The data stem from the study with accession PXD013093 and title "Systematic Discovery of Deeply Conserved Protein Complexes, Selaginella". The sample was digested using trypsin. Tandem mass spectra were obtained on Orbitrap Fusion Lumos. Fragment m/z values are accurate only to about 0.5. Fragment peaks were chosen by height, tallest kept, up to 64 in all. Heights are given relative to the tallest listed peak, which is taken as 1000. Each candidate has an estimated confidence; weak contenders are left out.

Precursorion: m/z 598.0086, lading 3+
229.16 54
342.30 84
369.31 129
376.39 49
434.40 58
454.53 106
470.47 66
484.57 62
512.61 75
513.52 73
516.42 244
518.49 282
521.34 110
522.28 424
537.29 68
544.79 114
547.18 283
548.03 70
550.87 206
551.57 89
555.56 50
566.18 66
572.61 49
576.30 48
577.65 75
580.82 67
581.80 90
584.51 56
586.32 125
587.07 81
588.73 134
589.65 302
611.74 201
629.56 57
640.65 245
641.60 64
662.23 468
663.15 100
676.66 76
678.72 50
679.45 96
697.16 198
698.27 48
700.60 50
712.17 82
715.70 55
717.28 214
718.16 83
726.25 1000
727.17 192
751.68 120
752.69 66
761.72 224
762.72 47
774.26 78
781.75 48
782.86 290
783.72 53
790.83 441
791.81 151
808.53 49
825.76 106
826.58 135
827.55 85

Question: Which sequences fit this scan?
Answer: DLIQTEGQRPVAVLPR (99%)

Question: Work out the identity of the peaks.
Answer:
ion	m/z
y5	555.56
y7	751.68
y8 2+	454.53
y9 2+	518.49
y10 2+	547.18
y11 2+	611.74
y12 2+	662.23
y13 2+	726.25
y14 2+	782.86
y14 3+	522.28
b2	229.16
b3	342.30
b9 2+	521.34
y7 M+1	752.69